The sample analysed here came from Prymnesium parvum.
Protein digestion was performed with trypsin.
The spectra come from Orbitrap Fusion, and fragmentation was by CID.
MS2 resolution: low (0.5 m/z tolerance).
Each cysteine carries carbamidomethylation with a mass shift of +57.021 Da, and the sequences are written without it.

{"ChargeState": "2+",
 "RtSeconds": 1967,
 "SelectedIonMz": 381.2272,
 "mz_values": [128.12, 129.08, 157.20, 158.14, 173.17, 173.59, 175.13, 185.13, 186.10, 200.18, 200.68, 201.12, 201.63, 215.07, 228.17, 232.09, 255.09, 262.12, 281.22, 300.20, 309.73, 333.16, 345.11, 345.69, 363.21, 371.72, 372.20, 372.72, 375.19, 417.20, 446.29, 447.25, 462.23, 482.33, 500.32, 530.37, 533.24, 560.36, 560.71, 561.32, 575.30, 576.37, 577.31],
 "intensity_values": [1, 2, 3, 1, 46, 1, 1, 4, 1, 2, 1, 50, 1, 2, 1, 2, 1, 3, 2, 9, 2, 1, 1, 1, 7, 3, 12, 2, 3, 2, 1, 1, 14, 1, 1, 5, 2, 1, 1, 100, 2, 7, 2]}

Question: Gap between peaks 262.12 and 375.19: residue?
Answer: The separation is 113.07, consistent with leucine or isoleucine (L/I) at residue mass 113.08.

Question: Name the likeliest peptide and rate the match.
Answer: TVVSLSR, 95%

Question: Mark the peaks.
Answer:
* 157.20 = y1-H2O+
* 173.17 = a2+
* 201.12 = b2+
* 262.12 = y2+
* 300.20 = b3+
* 372.20 = p-H2O++
* 375.19 = y3+
* 462.23 = y4+
* 561.32 = y5+

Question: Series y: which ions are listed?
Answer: y2, y3, y4 and y5.

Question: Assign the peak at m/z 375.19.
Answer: The peak at m/z 375.19 comes from y3+, that is, the last 3 residues (LSR), charge 1+.

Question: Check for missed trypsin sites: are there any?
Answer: Zero missed sites.